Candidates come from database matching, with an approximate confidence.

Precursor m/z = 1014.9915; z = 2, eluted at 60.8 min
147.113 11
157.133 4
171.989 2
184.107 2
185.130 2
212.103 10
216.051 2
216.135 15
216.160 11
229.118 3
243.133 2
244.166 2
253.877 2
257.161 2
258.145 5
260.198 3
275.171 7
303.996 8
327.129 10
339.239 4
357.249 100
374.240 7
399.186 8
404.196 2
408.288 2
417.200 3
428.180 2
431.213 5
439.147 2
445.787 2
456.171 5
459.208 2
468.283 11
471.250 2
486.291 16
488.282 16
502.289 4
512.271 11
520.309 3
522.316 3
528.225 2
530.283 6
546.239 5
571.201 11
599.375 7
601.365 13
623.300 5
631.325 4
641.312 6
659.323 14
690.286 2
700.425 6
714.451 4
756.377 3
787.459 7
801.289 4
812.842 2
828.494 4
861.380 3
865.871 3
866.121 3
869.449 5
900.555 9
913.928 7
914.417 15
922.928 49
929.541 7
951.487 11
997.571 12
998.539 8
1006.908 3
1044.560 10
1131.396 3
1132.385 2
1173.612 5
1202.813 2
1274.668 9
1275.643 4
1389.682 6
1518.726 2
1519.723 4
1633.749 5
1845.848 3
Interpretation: ALPNDEDTEDTNILNVQK (prob. 99%)
PTMs: none
Precursor error: +1.8 ppm
Explained intensity: 37%
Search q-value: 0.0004
Source protein: U3 small nucleolar ribonucleoprotein protein MPP10 (MPHOSPH10, F1MQV1)
Organism: Bos taurus
Identified fragments:
147.113,y1
157.133,a2
185.130,b2
257.161,y2-H2O
258.145,y2-NH3
275.171,y2
327.129,internal PND
374.240,y3
456.171,internal PNDE
471.250,y4-NH3
488.282,y4
571.201,internal PNDED
601.365,y5
714.451,y6
828.494,y7
913.928,y16-H2O^2
914.417,y16-NH3^2
922.928,y16^2
929.541,y8
1044.560,y9
1173.612,y10
1274.668,y11
1389.682,y12
1518.726,y13
1519.723,y13 isotope
1633.749,y14

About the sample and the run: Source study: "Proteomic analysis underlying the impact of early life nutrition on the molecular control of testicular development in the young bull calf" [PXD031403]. Source organism: Bos taurus. Sample conditions: material: testes parenchyma. For digestion, trypsin was used. The spectra come from Q Exactive, and fragmentation was by HCD.